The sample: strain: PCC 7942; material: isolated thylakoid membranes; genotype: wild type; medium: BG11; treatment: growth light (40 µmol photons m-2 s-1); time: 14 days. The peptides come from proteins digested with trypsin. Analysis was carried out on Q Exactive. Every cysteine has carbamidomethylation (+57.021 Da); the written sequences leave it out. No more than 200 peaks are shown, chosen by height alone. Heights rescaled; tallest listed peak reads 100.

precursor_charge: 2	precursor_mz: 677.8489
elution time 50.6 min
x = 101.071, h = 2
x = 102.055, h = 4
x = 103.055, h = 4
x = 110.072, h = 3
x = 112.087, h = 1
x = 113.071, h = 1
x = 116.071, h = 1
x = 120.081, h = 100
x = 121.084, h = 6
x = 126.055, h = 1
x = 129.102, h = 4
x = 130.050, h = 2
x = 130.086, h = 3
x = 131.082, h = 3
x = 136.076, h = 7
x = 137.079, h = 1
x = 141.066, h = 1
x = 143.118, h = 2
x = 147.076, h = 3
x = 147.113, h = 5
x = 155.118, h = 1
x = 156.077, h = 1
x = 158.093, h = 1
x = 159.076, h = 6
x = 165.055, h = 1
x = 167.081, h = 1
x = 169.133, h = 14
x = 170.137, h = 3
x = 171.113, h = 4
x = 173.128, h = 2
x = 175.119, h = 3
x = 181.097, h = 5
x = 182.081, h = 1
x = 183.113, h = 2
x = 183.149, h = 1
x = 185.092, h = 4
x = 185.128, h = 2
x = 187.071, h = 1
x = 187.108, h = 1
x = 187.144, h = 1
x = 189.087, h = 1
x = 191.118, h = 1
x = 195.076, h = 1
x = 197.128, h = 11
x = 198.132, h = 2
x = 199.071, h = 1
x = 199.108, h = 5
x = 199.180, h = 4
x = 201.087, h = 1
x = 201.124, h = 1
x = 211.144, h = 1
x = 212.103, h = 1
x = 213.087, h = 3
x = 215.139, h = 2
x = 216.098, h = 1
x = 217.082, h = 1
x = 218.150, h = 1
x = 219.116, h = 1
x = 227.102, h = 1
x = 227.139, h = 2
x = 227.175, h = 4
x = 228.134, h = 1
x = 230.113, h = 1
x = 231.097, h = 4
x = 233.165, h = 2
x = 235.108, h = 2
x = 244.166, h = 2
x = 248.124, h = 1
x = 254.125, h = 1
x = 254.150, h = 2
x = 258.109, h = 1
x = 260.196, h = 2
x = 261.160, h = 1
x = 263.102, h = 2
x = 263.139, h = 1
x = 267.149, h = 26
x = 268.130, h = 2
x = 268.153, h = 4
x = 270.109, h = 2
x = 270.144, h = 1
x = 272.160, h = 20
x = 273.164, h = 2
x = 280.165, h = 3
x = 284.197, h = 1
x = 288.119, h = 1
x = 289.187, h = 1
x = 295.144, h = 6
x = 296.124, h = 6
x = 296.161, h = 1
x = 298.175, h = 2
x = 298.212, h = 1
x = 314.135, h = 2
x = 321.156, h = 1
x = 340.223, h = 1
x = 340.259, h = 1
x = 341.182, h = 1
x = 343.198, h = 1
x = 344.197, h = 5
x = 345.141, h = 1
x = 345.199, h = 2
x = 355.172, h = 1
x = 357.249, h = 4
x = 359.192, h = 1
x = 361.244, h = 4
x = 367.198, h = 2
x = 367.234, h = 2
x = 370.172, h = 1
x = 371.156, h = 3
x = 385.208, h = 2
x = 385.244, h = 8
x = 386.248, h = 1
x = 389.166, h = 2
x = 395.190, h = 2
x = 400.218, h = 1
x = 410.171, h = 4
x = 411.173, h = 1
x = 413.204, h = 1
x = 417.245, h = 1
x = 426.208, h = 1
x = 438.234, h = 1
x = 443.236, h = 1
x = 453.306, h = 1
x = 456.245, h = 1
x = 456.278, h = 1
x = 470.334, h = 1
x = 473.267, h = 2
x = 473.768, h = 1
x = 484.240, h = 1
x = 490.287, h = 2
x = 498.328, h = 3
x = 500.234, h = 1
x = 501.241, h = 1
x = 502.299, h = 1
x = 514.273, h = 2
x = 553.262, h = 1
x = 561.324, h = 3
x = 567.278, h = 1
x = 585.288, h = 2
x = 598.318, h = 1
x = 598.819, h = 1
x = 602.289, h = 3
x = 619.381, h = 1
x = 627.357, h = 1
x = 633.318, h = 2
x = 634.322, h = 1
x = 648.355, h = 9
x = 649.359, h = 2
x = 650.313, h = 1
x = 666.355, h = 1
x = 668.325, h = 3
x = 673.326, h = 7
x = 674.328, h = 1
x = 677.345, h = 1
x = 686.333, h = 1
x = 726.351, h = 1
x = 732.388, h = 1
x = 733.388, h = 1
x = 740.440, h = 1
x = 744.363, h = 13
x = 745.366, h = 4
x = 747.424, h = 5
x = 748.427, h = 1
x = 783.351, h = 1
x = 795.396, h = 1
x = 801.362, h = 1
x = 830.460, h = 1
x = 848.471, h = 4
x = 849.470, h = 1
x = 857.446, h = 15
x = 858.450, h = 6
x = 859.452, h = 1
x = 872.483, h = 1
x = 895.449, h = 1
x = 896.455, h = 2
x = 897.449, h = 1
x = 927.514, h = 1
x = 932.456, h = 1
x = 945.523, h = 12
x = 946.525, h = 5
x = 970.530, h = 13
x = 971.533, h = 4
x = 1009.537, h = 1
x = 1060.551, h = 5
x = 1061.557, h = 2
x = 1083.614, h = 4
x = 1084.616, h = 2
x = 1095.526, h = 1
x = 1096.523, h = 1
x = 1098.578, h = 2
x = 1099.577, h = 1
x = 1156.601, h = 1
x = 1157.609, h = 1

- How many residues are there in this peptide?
  The peptide is 12 residues long.

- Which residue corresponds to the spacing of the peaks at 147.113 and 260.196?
  The separation is 113.083, consistent with leucine or isoleucine (L/I) at residue mass 113.084.

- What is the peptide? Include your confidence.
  {"FFDPTVSAETIK": 0.99}

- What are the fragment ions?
  120.081 = imm F, 267.149 = a2, 945.523 = y9, 197.128 = internal-TI-H2O, 648.355 = y6, 159.076 = internal-SA, 121.084 = imm F iso1, 296.124 = internal-DPT-H2O, 295.144 = b2, 147.113 = y1, 946.525 = y9 iso1, 1060.551 = y10, 747.424 = y7, 181.097 = internal-PT-H2O, 199.108 = internal-PT, 268.153 = a2 iso1, 102.055 = imm E, 848.471 = y8, 231.097 = internal-ET, 171.113 = internal-PT-CO, 410.171 = b3, 361.244 = y3, 185.092 = internal-DP-CO, 129.102 = y1-H2O, 131.082 = internal-SA-CO, 213.087 = internal-DP, 561.324 = y5, 280.165 = internal-PTV-H2O, 130.086 = y1-NH3, 314.135 = internal-DPT, 263.102 = internal-FD, 473.267 = y9++, 198.132 = internal-TI-H2O iso1, 490.287 = y4, 649.359 = y6 iso1, 1061.557 = y10 iso1, 183.113 = internal-TV-H2O, 173.128 = internal-TV-CO, 215.139 = internal-TI, 389.166 = internal-SAET, 270.109 = internal-SAE-H2O, 585.288 = internal-PTVSAE, 385.208 = internal-PTVS, 298.175 = internal-PTV, 260.196 = y2, 235.108 = internal-FD-CO, 141.066 = internal-SA-H2O, 288.119 = internal-SAE, 748.427 = y7 iso1, 927.514 = y9-H2O, 849.470 = y8 iso1, 201.124 = internal-TV, 456.245 = internal-PTVSA, 187.144 = internal-TI-CO, 473.768 = y9++ iso1, 201.087 = internal-AE, 413.204 = internal-DPTV, 830.460 = y8-H2O, 411.173 = b3 iso1, 187.108 = internal-VS, 359.192 = internal-TVSA

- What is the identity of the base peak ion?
  It is imm F at m/z 120.081: the immonium ion of phenylalanine.

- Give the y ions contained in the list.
  y1, y2, y3, y4, y5, y6, y7, y8, y9 and y10.

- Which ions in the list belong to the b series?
  b2 and b3.